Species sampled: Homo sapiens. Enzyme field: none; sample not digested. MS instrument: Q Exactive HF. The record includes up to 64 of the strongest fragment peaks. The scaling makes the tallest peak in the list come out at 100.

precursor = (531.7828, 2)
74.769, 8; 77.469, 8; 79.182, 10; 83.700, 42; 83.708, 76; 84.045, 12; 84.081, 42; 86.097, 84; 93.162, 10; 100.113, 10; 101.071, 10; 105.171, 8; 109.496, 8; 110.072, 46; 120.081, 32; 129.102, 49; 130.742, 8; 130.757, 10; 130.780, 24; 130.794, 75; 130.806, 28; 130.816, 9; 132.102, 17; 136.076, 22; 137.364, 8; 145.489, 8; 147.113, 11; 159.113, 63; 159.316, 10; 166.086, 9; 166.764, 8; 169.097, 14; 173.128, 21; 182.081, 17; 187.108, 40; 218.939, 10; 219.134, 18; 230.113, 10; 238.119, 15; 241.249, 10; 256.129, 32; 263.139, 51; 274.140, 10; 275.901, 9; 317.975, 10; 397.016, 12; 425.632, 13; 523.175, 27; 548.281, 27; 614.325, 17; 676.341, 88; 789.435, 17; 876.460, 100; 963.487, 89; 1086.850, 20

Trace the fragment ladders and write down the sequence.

The precursor appears at m/z 531.7828 with charge 2+; its neutral mass is 1061.551 Da.

y ladder from the C-terminus, baseline water + proton = 19.018:
y1 166.086: +147.068 = F
y2 263.139: +97.053 = P
y4 548.281: +285.142 = a gap consistent with E + R, or V + W
y5 676.341: +128.060 = Q
y7 876.460: +200.119 = a gap consistent with L/I + S, or T + V
y8 963.487: +87.027 = S
Delta (MH+ - last y): 99.07 = V

The b-ion series, read from the N-terminus, with a start of 1.007 (one proton):
b2 187.108: +186.101 = a gap consistent with S + V
b3 274.140: +87.032 = S

b 274.140 plus y 676.341 differs from the neutral mass plus two protons by 113.08 = L/I

From these steps alone: VSSLQ<285.142>PF. I and L are not distinguished.

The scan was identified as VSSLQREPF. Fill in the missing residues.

285.142 = RE (calculated 285.144)
Whole peptide: calculated 1061.551 Da, measured 1061.551.

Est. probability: 99%
Ions assigned: [(84.045, "imm E-H2O"), (86.097, "imm L/I"), (101.071, "imm Q"), (120.081, "imm F"), (159.113, "a(2)"), (166.086, "y(1)"), (169.097, "b(2)-H2O"), (187.108, "b(2)"), (256.129, "b(3)-H2O"), (263.139, "y(2)"), (274.140, "b(3)"), (548.281, "y(4)"), (676.341, "y(5)"), (876.460, "y(7)"), (963.487, "y(8)")]